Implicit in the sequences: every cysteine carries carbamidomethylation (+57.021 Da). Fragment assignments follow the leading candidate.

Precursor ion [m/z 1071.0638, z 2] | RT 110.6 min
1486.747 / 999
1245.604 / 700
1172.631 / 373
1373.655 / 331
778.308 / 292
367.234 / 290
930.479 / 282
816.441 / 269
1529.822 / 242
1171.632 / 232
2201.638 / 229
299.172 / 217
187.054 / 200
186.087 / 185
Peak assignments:
b(2)	186.087
b(3)	299.172
y(7)	816.441
y(8)	930.479
y(10)	1245.604
y(11)	1373.655
y(12)	1486.747
Rank 1: ANLVGSILQWENPVVCSVR (90%)
Formula: C94H153N27O28S
Calculated mass: 2140.1099 Da
Cleavages seen: 7 of 18
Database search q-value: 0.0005
Order not fixed by the main ion series: A1-N2, V4-I7, W10-E11, P13-R19

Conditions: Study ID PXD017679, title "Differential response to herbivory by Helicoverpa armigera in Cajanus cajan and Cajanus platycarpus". In terms of species, the sample is from Cajanus cajan. Experimental condition: material: leaf. The digestion used trypsin. Instrument = Q Exactive HF.